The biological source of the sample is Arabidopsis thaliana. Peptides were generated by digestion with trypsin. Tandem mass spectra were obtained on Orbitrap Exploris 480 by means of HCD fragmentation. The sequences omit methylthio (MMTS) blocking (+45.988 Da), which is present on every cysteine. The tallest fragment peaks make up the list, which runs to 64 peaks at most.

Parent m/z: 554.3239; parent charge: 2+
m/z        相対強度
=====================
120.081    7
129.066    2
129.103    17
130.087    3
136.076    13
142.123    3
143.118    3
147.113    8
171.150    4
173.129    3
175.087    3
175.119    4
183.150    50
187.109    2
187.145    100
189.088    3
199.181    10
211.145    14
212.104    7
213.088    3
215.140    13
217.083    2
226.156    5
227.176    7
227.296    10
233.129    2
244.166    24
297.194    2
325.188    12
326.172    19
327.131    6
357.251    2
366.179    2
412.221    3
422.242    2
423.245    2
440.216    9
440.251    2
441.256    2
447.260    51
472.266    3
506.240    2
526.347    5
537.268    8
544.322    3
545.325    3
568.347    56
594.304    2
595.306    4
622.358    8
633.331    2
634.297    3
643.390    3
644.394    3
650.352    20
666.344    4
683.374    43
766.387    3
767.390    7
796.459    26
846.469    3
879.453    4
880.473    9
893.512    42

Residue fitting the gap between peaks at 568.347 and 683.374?
A gap of 115.027 fits aspartate (D), residue mass 115.027.

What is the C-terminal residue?
Lysine (K)

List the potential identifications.
TIPIDPNLPK
Est. probability: 99%

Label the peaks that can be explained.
[(129.103, "y1-H2O"), (130.087, "y1-NH3"), (147.113, "y1"), (183.150, "int. IP-CO"), (187.145, "a2"), (211.145, "int. IP"), (212.104, "int. PN"), (213.088, "int. DP"), (215.140, "b2"), (226.156, "y2-H2O"), (244.166, "y2"), (325.188, "int. PNL"), (326.172, "int. PID"), (327.131, "int. DPN"), (357.251, "y3"), (422.242, "int. PNLP"), (440.216, "int. IDPN"), (447.260, "y8 2+"), (537.268, "int. PIDPN"), (545.325, "p-H2O 2+"), (568.347, "y5"), (650.352, "int. PIDPNL"), (666.344, "y6-NH3"), (683.374, "y6"), (796.459, "y7"), (846.469, "b8-H2O"), (893.512, "y8")]